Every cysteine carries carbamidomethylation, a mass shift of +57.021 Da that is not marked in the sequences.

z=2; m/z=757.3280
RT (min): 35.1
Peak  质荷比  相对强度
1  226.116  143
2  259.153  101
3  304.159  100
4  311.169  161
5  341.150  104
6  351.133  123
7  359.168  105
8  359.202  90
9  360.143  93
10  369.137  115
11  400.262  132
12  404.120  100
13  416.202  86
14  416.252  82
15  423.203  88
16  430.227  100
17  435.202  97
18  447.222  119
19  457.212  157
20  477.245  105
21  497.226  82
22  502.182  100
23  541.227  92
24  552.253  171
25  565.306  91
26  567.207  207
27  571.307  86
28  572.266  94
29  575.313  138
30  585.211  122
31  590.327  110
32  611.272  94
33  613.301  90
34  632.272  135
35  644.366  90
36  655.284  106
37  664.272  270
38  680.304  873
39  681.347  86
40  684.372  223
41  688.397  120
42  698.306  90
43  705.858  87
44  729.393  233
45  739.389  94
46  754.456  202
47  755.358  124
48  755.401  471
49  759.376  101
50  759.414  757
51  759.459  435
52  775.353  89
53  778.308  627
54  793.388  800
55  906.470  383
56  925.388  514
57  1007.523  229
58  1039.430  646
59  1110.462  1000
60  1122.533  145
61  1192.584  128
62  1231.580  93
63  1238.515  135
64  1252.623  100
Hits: {"GFAQANFNNDMER": "almost certain, 99%"}
Elemental formula: C63H92N20O22S | Monoisotopic mass: 1512.6416 Da | Intensity explained: 28% | Protein: Importin subunit beta-1 (KPNB1, Q9FJD4) | Neutral mass: 1512.641 Da | Residues the ladder does not order: G1-F2, N9-D10, E12-R13
Peak assignments: 304.16 = y2; 435.20 = y3; 457.21 = b5-H2O; 655.28 = y11^2+; 664.27 = y5; 778.31 = y6; 925.39 = y7; 1039.43 = y8; 1110.46 = y9; 1238.52 = y10

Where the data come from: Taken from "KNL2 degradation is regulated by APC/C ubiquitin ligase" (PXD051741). Material from Arabidopsis thaliana was analysed. Digestion was done with trypsin. Mass spectrometer: maXis.